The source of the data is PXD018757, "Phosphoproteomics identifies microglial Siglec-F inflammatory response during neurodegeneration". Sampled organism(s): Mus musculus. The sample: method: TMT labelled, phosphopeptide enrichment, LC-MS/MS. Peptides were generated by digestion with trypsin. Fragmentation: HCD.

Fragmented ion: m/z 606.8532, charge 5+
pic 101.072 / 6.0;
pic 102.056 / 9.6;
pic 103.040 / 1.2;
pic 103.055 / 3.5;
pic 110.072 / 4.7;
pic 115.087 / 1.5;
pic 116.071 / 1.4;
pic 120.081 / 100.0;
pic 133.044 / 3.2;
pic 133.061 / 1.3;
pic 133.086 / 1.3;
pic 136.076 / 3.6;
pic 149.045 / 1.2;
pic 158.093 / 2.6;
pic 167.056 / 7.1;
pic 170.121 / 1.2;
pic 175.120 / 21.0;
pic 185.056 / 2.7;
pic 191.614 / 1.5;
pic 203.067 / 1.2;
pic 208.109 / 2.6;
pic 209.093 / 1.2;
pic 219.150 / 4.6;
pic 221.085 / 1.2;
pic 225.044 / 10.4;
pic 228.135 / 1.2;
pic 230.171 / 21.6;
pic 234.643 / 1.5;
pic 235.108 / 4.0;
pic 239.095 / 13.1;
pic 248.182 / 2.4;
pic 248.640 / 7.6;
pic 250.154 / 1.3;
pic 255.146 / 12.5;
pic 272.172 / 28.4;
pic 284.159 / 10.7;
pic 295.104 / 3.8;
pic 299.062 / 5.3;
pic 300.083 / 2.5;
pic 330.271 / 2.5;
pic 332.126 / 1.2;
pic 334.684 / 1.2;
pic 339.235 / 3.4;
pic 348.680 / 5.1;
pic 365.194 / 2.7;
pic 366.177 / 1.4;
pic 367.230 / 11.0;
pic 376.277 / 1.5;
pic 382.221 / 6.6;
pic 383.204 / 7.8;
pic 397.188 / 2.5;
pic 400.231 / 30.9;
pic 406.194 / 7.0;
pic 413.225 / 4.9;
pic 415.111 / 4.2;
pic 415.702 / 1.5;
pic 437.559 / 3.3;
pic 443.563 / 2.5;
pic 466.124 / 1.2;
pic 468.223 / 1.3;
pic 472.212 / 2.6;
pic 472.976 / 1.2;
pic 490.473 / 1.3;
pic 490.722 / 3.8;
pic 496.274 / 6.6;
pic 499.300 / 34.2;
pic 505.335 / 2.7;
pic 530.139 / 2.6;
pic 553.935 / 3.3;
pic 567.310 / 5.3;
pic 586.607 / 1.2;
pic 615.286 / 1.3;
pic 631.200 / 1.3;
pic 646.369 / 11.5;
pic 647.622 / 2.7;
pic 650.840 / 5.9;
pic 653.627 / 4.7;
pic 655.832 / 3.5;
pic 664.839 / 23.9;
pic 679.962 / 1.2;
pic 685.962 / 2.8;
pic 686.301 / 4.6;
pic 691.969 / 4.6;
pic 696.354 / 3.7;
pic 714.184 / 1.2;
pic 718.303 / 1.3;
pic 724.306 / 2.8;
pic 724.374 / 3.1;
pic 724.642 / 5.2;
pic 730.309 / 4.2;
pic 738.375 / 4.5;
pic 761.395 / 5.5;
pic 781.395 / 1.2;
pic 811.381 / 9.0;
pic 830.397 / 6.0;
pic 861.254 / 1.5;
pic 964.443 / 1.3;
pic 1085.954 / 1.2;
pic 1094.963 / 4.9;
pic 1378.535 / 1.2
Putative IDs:
1. [TMT6plex]-HEAEDC[Carbamidomethyl]K[TMT6plex]FS[Phospho]DDS[Phospho]DDDFVQPR 0.99
Modifications: a TMT 6/10/11-plex tag on the N-terminus, carbamidomethylation on C6, a TMT 6/10/11-plex tag on K7, phosphorylation on S9 and phosphorylation on S12
Calculated monoisotopic mass: 3029.2193 Da
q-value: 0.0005
Protein match: Transcription intermediary factor 1-alpha (Trim24, Q64127)
Residues: 1018-1037
Neutral mass: 3029.230 Da
Residues the ladder does not order: C6-K7, S9-D14
Annotation:
101.072: imm Q
102.056: imm E
110.072: imm H
120.081: imm F
133.044: imm C(cam)
158.093: y1-NH3
175.120: y1
228.135: int(VQ)
230.171: whole tag
248.640: b2 2+
250.154: y4 2+
255.146: y2-NH3
272.172: y2
284.159: b3 2+
339.235: a1
348.680: b4 2+
367.230: b1
382.221: y3-H2O
383.204: y3-NH3
397.188: b5-H2O 2+
400.231: y3
406.194: b5 2+
443.563: b7 3+
496.274: b2
499.300: y4
505.335: int(K[TMT6plex]F)
567.310: b3
646.369: y5
655.832: b7-H2O 2+
664.839: b7 2+
696.354: b4
738.375: b8 2+
761.395: y6
811.381: b5
830.397: b10-H3PO4 2+